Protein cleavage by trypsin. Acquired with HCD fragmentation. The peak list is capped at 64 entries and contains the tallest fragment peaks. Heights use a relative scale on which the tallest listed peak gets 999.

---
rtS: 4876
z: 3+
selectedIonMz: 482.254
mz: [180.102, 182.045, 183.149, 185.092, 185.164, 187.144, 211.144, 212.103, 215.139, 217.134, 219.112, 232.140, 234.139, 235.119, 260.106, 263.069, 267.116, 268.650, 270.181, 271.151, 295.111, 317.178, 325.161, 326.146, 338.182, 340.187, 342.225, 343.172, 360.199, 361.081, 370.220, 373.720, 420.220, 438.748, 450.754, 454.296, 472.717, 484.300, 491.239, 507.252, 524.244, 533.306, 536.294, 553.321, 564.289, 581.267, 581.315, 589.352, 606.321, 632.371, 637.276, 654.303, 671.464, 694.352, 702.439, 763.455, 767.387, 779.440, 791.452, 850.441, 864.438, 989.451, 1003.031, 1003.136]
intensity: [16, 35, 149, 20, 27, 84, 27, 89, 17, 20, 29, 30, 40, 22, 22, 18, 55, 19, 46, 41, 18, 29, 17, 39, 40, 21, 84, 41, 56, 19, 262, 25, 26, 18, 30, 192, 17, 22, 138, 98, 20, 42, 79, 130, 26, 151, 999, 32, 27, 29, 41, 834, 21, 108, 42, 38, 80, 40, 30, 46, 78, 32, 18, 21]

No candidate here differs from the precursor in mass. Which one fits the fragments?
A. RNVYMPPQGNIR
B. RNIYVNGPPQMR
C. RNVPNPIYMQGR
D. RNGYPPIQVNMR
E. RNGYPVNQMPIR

C.

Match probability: 99%
Labelled peaks: 183.149 is int PI-CO, 211.144 is int PI, 212.103 is int PN, 232.140 is y2, 234.139 is b4 2+, 260.106 is int MQ, 267.116 is int YM-CO, 271.151 is b2, 295.111 is int YM, 342.225 is a3, 343.172 is y3-NH3, 360.199 is y3, 370.220 is b3, 491.239 is y4, 553.321 is a5, 564.289 is b5-NH3, 581.315 is b5, 637.276 is y5-NH3, 654.303 is y5, 763.455 is a7, 767.387 is y6, 791.452 is b7, 864.438 is y7